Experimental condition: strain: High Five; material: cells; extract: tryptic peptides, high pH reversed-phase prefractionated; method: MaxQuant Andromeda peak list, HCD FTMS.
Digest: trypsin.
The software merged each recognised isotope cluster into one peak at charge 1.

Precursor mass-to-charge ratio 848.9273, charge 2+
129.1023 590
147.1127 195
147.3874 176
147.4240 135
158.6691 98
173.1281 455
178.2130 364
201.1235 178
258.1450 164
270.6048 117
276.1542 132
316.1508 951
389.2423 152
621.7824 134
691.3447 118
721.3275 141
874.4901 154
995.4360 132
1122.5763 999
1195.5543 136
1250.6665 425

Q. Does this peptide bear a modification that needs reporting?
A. Negative.

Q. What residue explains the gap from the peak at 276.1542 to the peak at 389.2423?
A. Subtraction gives 113.0881, which matches the residue mass of leucine or isoleucine (L/I) (113.0841).

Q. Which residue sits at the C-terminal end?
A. Lysine [K].

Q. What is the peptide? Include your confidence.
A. {"TVDMKGESFEAILEK": 0.99}

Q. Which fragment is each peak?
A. 129.1023 y1-H2O+, 147.1127 y1+, 173.1281 a2+, 201.1235 b2+, 258.1450 y2-H2O+, 276.1542 y2+, 316.1508 b3+, 389.2423 y3+, 691.3447 y12++, 995.4360 b9+, 1122.5763 y10+, 1250.6665 y11+

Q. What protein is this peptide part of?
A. Tetratricopeptide repeat protein 14 homolog isoform X1 (LOC113501474, A0A7E5WCR3, Trichoplusia ni), residues 243 to 257.